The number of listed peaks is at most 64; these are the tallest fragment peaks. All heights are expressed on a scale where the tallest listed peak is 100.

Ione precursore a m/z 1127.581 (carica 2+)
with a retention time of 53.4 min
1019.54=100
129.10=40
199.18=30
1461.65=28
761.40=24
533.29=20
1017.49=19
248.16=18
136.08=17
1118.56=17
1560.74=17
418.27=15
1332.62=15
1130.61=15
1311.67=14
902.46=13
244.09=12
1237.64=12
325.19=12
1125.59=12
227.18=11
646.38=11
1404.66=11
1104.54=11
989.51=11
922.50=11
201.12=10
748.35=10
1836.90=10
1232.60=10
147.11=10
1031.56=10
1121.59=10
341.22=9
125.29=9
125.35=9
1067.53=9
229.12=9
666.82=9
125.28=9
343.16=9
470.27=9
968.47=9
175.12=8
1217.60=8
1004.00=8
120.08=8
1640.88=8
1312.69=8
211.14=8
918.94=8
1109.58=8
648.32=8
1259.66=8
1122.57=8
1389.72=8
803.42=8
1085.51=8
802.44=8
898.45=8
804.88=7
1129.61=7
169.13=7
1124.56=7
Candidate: TDTRESLVDISDYILDAVTK - 0.99
Mods: none
Calculated monoisotopic mass: 2253.1376 Da
Intensity explained: 42%
Bonds covered: 11 of 19
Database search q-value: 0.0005
Protein match: Secondary thiamine-phosphate synthase enzyme (MMP1130, Q6LY61)
Protein positions: 9-28
Taxon: Methanococcus maripaludis
Labelled peaks: y1 +K = 147.11, y2 +T = 248.16, y4 +AV = 418.27, y5 +D = 533.29, y6 +L = 646.38, y18^2 = 1019.54, b8 = 902.46, b9 +D = 1017.49, b11 +IS = 1217.60, b12 +D = 1332.62, b12^2 = 666.82, b13^2 +Y = 748.35, b14^2 +I = 804.88, b16 +LD = 1836.90, b16^2 = 918.94, b18^2 +AV = 1004.00, y1-H2O = 129.10, prec-H2O^2 = 1118.56, Y immonium = 136.08

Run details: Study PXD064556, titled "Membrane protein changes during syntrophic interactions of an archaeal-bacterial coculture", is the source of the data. Species in the dataset: Nitratidesulfovibrio vulgaris str. Hildenborough and Methanococcus maripaludis S2. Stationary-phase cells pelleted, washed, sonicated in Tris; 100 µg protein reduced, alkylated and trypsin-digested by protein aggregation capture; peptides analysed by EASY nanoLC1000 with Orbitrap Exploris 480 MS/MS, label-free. Conditions of this sample: treatment: monoculture; material: whole cells; medium: CCMA medium, anaerobic, 37 °C; time: stationary phase. Proteins were digested with trypsin. Instrument and fragmentation method: Orbitrap Exploris 480, HCD.